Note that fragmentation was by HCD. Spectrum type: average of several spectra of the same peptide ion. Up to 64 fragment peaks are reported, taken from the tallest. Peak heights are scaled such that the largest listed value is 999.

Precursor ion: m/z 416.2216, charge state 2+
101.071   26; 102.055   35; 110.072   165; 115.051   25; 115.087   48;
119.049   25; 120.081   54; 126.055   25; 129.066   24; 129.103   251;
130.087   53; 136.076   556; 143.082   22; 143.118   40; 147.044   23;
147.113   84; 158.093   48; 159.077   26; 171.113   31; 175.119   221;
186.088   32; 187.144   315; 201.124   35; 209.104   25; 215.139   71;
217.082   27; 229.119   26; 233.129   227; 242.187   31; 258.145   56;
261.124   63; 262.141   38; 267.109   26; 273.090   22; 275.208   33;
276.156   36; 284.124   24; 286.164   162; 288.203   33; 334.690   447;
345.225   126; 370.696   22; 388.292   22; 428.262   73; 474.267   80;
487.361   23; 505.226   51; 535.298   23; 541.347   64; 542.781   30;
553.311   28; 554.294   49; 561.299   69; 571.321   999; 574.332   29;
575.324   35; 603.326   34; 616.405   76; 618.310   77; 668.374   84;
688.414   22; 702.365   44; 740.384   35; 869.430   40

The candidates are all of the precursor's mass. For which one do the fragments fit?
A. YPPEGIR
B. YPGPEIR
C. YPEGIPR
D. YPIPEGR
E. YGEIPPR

A: YPPEGIR. Match counts for b and y ions: 9 for A, 7 for B, 6 for C, 6 for D and 3 for E.

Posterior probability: 99%
Annotation:
  571.321 y5
  136.076 immonium Y
  334.690 y6 2+
  233.129 a2
  175.119 y1
  286.164 y5 2+
  345.225 y3
  668.374 y6
  474.267 y4
  261.124 b2
  554.294 y5-NH3
  158.093 y1-NH3
  143.118 GI-CO internal
  102.055 immonium E
  288.203 y2
  171.113 GI internal
  553.311 y5-H2O
  284.124 PEG internal